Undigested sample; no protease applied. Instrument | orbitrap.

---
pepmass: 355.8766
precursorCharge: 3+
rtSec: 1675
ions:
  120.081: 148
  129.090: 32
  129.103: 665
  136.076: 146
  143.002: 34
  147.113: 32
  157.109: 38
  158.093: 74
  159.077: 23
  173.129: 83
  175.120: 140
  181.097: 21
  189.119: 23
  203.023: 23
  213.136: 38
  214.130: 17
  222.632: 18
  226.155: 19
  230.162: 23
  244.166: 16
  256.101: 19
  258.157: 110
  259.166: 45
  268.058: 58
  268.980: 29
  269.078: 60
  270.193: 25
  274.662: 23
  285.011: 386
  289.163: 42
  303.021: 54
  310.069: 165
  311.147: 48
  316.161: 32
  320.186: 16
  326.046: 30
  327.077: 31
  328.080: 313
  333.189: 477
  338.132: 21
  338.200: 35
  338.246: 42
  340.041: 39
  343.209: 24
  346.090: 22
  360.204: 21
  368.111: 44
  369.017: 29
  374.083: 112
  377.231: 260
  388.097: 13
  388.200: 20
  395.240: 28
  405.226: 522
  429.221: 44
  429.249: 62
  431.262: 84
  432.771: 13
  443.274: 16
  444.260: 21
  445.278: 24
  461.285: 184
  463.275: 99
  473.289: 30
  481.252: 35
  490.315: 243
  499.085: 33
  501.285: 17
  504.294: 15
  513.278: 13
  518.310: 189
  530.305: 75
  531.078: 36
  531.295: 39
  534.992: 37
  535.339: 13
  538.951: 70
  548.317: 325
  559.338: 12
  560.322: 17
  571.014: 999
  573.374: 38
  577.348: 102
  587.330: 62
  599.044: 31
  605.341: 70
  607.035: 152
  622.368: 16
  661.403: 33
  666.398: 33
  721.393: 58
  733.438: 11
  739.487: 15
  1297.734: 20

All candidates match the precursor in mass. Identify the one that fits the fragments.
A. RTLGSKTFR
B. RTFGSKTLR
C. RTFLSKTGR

It is C, RTFLSKTGR. The matched b and y ions number 2 for A, 4 for B and 11 for C.

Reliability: almost certain
Marked peaks:
120.081,imm(F)
157.109,y1-H2O
158.093,y1-NH3
175.120,y1
214.130,y2-H2O
222.632,y4-NH3 2+
230.162,a2
258.157,b2
274.662,y5 2+
316.161,y3-NH3
333.189,y3
377.231,a3
388.200,b3-NH3
405.226,b3
443.274,y4-H2O
444.260,y4-NH3
461.285,y4
490.315,a4
501.285,b4-NH3
518.310,b4
530.305,y5-H2O
531.295,y5-NH3
548.317,y5
577.348,a5
587.330,b5-H2O
605.341,b5
661.403,y6
733.438,b6